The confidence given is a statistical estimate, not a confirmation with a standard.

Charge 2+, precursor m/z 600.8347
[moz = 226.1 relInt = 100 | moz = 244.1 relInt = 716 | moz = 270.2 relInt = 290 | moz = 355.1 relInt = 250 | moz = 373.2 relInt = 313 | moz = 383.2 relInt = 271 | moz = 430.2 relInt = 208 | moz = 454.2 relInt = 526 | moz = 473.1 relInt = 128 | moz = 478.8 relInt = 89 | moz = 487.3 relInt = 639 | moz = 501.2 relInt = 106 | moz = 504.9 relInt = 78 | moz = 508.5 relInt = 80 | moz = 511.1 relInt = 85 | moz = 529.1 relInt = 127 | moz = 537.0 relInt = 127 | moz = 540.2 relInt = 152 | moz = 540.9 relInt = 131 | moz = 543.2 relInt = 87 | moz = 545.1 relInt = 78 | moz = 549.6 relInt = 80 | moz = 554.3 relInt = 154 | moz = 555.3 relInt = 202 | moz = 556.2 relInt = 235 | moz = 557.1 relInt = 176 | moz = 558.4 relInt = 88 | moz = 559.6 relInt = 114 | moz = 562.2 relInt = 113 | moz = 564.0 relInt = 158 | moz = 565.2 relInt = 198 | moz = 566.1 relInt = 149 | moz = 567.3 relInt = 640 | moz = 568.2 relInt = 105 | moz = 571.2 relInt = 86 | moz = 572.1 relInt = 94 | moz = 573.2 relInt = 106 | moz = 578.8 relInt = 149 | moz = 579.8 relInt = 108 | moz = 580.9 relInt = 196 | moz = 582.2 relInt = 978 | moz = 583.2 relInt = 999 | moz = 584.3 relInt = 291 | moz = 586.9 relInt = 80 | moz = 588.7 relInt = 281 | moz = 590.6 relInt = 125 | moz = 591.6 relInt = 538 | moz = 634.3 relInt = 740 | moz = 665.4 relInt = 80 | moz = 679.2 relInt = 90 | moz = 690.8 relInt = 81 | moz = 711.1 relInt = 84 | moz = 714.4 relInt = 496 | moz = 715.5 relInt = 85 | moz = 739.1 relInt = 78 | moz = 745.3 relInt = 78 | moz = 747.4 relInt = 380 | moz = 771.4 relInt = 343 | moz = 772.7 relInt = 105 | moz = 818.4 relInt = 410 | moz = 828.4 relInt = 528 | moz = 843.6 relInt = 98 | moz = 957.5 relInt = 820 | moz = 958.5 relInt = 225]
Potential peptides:
1. (fo)-GLALALFGGEPK (90%)
Chemical formula: C56H89N13O16
Calculated mass: 1199.6550 Da
Error: -0.1 ppm
Backbone bonds with an ion: 8 of 11
Protein: DNA replication licensing factor MCM2 (MCM2, P49736)
Position in protein: 494-505
Precursor neutral mass: 1199.655 Da
Identified fragments: 244.1 -> y2, 270.2 -> b3, 355.1 -> y3-18 or a4, 373.2 -> y3, 383.2 -> b4, 430.2 -> y4, 454.2 -> b5, 487.3 -> y5, 567.3 -> b6, 568.2 -> b6 iso1, 591.6 -> precursor-18^2+, 634.3 -> y6, 714.4 -> b7, 715.5 -> b7 iso1, 747.4 -> y7, 771.4 -> b8, 818.4 -> y8, 828.4 -> b9, 957.5 -> b10, 958.5 -> b10 iso1

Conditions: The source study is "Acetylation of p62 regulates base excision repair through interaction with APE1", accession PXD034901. Organism of origin: Homo sapiens. Experimental condition: material: cells; genotype: Flag-p62 K264Q (acetylation-mimic) expression; treatment: pull-down bait Flag-p62-K264Q; extract: Flag-M2 affinity purification. Enzyme: trypsin. Which instrument and fragmentation? LTQ Orbitrap Elite and CID. Fragments were measured at unit resolution, so match them within 0.5 m/z.